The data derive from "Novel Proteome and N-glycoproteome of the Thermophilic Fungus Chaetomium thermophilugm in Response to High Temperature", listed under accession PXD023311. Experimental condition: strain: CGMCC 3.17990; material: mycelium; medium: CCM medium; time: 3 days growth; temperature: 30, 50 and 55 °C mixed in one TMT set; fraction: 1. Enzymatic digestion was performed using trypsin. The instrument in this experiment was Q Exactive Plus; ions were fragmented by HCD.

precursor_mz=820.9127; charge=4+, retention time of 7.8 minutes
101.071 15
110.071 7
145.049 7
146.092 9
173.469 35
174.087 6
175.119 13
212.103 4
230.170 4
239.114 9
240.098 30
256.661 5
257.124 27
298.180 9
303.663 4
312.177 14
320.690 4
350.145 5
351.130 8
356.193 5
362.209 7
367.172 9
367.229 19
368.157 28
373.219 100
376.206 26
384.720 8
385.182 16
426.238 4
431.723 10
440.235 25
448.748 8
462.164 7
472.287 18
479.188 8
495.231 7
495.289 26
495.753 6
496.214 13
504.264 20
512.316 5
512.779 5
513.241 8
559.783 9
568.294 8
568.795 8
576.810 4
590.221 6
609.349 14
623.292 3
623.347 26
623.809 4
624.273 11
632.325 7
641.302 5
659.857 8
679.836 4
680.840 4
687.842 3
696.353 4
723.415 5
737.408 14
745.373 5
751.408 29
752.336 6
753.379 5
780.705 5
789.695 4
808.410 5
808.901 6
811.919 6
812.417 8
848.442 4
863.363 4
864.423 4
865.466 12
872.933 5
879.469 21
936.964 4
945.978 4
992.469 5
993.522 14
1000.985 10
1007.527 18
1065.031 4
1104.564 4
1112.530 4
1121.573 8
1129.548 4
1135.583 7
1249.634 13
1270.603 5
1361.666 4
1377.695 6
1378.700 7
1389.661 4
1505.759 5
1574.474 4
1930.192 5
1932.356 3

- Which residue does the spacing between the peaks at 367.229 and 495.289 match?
  The match is glutamine (Q): gap 128.060, residue mass 128.059.

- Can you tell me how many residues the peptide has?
  24 residues in total.

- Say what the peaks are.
  - y1 +R, 175.119
- y3 +PT, 373.219
- y4 +V, 472.287
- y5 +H, 609.349
- y6 +Q, 737.408
- y7 +Q, 865.466
- y8 +Q, 993.522
- y9 +Q, 1121.573
- y10 +Q, 1249.634
- y11 +Q, 1377.695
- y12 +Q, 1505.759
- y12++, 753.379
- b1 +[TMT6plex]-H, 367.229
- b2 +Q, 495.289
- b3 +Q, 623.347
- b3++, 312.177
- b4 +Q, 751.408
- b4++, 376.206
- b5 +Q, 879.469
- b5++, 440.235
- b6 +Q, 1007.527
- b6++, 504.264
- b7 +Q, 1135.583
- b7++, 568.294
- b8++ +Q, 632.325
- b9++ +Q, 696.353
- y3-NH3, 356.193
- y7-NH3, 848.442
- y9-NH3, 1104.564
- y11-NH3++, 680.840
- y13-H2O++, 808.410
- y13-NH3++, 808.901
- y14-NH3++, 872.933
- y15-NH3++, 936.964
- y16-NH3++, 1000.985
- b3-NH3++, 303.663
- b5-NH3++, 431.723
- b6-NH3++, 495.753
- b7-NH3++, 559.783
- b8-NH3++, 623.809
- b9-NH3++, 687.842
- a4, 723.415
- internal-QQ, 257.124
- internal-QQQ, 385.182
- internal-QQQQ, 513.241
- Imm-Q, 101.071
- Imm-H, 110.071
- tag ion, 230.170
- b7++ iso1, 568.795
- y11 iso1, 1378.700

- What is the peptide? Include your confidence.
  [TMT6plex]-HQQQQQQQQQQQQQQQQQQHVPTR, confident

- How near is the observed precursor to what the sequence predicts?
  theoretical_mz=820.9112; error=+1.8 ppm.